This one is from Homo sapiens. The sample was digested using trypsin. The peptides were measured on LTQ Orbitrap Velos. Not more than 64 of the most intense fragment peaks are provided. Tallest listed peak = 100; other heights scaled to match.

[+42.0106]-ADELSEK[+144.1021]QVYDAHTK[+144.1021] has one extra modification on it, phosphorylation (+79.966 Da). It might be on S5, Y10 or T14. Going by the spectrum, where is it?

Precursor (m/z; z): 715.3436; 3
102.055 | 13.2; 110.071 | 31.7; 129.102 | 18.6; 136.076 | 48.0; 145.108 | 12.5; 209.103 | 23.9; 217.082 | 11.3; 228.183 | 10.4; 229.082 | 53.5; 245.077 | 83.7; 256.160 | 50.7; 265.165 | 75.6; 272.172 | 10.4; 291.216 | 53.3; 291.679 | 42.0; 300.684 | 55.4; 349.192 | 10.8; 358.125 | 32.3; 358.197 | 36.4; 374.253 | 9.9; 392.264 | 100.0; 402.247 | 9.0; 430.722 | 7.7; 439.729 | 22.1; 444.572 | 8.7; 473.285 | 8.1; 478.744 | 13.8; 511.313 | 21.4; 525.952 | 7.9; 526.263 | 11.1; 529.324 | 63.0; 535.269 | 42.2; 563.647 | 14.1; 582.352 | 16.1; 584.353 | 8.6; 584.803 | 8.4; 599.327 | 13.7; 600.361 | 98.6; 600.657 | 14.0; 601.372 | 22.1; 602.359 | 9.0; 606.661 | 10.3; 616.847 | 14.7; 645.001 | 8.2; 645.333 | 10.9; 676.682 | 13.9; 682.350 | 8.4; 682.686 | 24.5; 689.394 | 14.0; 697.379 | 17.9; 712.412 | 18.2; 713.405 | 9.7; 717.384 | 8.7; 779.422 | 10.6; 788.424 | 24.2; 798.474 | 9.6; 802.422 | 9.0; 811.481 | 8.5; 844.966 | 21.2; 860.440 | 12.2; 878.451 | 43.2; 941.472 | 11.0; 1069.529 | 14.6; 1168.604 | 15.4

When tested against y6²⁺ at 439.729, y9²⁺ at 689.394 and y6 at 878.451, the placement at S5 holds and the placement at Y10 does not. With the modification on S5 there is a fit to y3²⁺ at 265.165, y2 at 392.264 and y4 at 600.361; with it on T14 there is not. Localized to S5: [+42.0106]-ADELS[+79.9663]EK[+144.1021]QVYDAHTK[+144.1021].

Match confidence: 99%
Ion assignments: 392.26 (y2); 600.36 (y4); 245.08 (int(DE)); 265.17 (y3²⁺); 529.32 (y3); 300.68 (y4²⁺); 229.08 (b2); 291.22 (y1); 256.16 (y3-H2O²⁺); 136.08 (Imm-Y); 878.45 (y6); 535.27 (b8-H3PO4²⁺); 291.68 (y4-H2O²⁺); 358.20 (y5²⁺); 358.13 (b3); 110.07 (Imm-H); 682.69 (p-H3PO4³⁺); 788.42 (y11-H3PO4²⁺); 209.10 (int(AH)); 439.73 (y6²⁺); 601.37 (y4+i); 511.31 (y3-H2O); 844.97 (y12-H3PO4²⁺); 697.38 (y5-H2O); 582.35 (y4-H2O); 1168.60 (b9-H3PO4); 1069.53 (b8-H3PO4); 689.39 (y9²⁺); 102.06 (Imm-E); 145.11 (cleaved tag); 860.44 (y6-H2O); 217.08 (int(DE-CO)); 941.47 (b7-H3PO4); 349.19 (y5-H2O²⁺); 374.25 (y2-H2O); 402.25 (int(EK[+144.1021])); 584.80 (b9-H3PO4²⁺); 430.72 (y6-H2O²⁺)